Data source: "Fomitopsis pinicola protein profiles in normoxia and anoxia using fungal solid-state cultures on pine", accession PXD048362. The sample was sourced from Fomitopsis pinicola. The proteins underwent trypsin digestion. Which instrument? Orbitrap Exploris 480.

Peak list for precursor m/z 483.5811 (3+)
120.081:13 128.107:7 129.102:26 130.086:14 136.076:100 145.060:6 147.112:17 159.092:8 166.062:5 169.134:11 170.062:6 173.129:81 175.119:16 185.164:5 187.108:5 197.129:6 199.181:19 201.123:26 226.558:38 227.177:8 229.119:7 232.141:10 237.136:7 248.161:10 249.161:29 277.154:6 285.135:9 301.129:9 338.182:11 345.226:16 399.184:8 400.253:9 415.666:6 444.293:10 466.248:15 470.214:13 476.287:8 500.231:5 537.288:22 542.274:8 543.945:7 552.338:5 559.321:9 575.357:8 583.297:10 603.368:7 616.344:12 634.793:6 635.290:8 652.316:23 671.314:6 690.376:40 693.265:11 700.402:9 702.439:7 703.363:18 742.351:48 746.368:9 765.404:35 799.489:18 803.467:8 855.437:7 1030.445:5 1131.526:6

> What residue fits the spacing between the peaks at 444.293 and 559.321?
The gap equals 115.028 and corresponds to aspartate (D), which has a residue mass of 115.027.

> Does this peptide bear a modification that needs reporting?
No, nothing to report.

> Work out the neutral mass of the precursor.
Neutral mass: 1447.721 Da; formula: (m/z − 1.00728) × 3.

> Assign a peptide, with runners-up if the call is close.
- FHNALYSGDVLGR, probability 99%

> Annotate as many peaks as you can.
Imm-F (120.081) | Imm-Y (136.076) | y1 (175.119) | y2 (232.141) | b2 (285.135) | y3 (345.226) | b3 (399.184) | y4 (444.293) | b4 (470.214) | y5 (559.321) | b5 (583.297) | y6 (616.344) | y7 (703.363) | b6 (746.368)

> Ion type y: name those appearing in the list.
y1, y2, y3, y4, y5, y6 and y7.

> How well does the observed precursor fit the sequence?
Computed m/z 483.5809, giving +0.5 ppm error.